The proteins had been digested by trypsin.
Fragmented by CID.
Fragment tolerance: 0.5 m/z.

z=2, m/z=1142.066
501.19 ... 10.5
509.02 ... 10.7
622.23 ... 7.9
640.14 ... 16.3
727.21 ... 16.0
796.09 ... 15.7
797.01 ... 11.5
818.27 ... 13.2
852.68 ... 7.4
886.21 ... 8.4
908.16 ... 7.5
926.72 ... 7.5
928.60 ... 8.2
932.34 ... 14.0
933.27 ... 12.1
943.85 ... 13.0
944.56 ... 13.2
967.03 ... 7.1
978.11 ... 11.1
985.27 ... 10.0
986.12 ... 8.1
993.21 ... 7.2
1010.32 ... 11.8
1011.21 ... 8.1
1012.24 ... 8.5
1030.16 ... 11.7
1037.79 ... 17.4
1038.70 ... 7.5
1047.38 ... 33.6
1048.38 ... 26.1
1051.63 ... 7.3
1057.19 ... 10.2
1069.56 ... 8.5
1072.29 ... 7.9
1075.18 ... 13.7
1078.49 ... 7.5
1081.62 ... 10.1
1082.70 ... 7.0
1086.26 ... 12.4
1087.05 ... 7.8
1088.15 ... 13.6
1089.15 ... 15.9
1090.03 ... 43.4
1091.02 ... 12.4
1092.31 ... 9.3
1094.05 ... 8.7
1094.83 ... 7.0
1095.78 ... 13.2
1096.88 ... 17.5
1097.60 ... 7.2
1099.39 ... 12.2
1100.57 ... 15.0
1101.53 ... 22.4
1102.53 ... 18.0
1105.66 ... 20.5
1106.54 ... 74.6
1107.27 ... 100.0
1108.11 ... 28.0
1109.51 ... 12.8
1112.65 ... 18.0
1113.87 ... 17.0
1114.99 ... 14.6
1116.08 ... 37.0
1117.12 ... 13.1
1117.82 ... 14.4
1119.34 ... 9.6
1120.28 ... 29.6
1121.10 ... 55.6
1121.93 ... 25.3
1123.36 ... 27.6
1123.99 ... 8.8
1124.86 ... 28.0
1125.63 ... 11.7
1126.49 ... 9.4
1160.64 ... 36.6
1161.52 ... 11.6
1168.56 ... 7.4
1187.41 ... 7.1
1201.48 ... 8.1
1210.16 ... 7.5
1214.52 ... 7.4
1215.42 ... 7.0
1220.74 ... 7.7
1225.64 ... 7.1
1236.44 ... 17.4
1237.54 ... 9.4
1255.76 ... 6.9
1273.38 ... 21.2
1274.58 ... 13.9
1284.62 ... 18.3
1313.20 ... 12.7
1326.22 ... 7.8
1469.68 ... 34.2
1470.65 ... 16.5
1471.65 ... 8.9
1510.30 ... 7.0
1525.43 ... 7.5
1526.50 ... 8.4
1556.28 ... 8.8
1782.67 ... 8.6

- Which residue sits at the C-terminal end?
  Residue: lysine (K).

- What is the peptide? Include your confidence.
  [-17.0265]-QWVDQSSPVLLDNPVLGSM[+15.9949]AK
Estimated confidence: confident

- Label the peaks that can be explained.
  - y5, 509.02
- b5, 640.14
- b6, 727.21
- y8, 818.27
- y9, 932.34
- y18 2+, 943.85
- b9-NH3, 993.21
- b9, 1010.32
- b9 isotope, 1011.21
- y10, 1047.38
- y10 isotope, 1048.38
- b10, 1123.36
- y11, 1160.64
- y11 isotope, 1161.52
- b11, 1236.44
- b11 isotope, 1237.54
- y14, 1469.68
- y14 isotope, 1470.65

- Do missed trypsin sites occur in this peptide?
  No.